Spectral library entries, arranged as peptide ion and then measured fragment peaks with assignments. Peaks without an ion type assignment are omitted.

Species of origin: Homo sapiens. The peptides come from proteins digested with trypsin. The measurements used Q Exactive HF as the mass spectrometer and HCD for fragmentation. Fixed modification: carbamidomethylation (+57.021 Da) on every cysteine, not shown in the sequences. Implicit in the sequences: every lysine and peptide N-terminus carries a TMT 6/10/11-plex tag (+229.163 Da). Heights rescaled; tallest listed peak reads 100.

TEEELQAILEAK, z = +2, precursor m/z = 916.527
185.127 [5] [int AI]
200.103 [4] [int QA]
230.170 [100] [cleaved tag]
241.082 [5] [int EE-H2O]
242.150 [5] [int LQ]
259.092 [4] [int EE]
303.223 [8] [a1]
313.187 [5] [int LQA]
331.217 [14] [b1]
376.276 [39] [y1]
432.266 [10] [a2]
447.313 [39] [y2]
460.260 [27] [b2]
561.309 [9] [a3]
576.356 [17] [y3]
589.304 [30] [b3]
689.439 [26] [y4]
690.350 [21] [a4]
718.345 [58] [b4]
802.523 [11] [y5]
803.433 [8] [a5]
831.430 [28] [b5]
873.561 [12] [y6]
931.493 [8] [a6]
959.488 [47] [b6]
1001.621 [5] [y7]
1030.526 [40] [b7]
1114.704 [6] [y8]
1143.608 [17] [b8]
1256.694 [5] [b9]
Chance of being right: 99%

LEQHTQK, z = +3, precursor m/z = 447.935
110.072 [100] [immonium H]
221.103 [7] [int HT-H2O]
230.170 [56] [cleaved tag]
239.114 [3] [int HT]
315.259 [10] [a1]
343.254 [18] [b1]
360.697 [2] [b4-NH3++]
362.719 [4] [y4-H2O++]
369.211 [3] [b4++]
376.276 [34] [y1]
410.729 [3] [b5-H2O++]
419.733 [2] [b5++]
441.931 [3] [parent-H2O+++]
444.302 [9] [a2]
472.297 [42] [b2]
486.323 [3] [y2-H2O]
487.308 [11] [y2-NH3]
504.334 [18] [y2]
572.361 [14] [a3]
587.371 [3] [y3-H2O]
600.356 [39] [b3]
605.382 [20] [y3]
709.419 [3] [a4]
724.430 [2] [y4-H2O]
737.414 [2] [b4]
Chance of being right: 99%

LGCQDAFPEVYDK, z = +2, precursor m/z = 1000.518
120.081 [9] [immonium F]
136.076 [15] [immonium Y]
199.107 [4] [int PE-CO]
227.102 [11] [int PE]
230.170 [100] [cleaved tag]
244.093 [2] [int QD]
315.129 [2] [int QDA]
315.259 [15] [a1]
326.171 [4] [int PEV]
343.254 [17] [b1]
376.276 [54] [y1]
400.276 [7] [b2]
491.303 [10] [y2]
532.312 [7] [a3]
560.307 [9] [b3]
654.366 [11] [y3]
660.370 [4] [a4]
688.365 [6] [b4]
753.435 [6] [y4]
803.392 [53] [b5]
846.434 [6] [a6]
874.429 [20] [b6]
882.479 [2] [y5]
979.530 [17] [y6]
993.504 [12] [a7]
1021.499 [15] [b7]
1126.596 [3] [y7]
1127.599 [4] [y7 M+1]
1197.636 [3] [y8]
1219.602 [3] [a9]
1247.590 [4] [b9]
Chance of being right: 99%

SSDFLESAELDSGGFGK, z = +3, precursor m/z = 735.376
120.081 [33] [immonium F]
159.077 [12] [int SA]
201.087 [12] [int AE]
215.139 [13] [int LE-CO]
225.123 [8] [int LE-H2O]
230.170 [65] [cleaved tag]
243.134 [10] [int LE]
288.119 [7] [int ESA]
376.276 [55] [y1]
433.297 [57] [y2]
519.261 [65] [b3]
580.366 [19] [y3]
637.388 [22] [y4]
666.330 [100] [b4]
694.409 [25] [y5]
751.419 [11] [a5]
779.414 [53] [b5]
781.442 [19] [y6]
896.468 [17] [y7]
908.456 [30] [b6]
977.478 [21] [b7-H2O]
995.486 [11] [b7]
1195.569 [10] [b9]
Chance of being right: 99%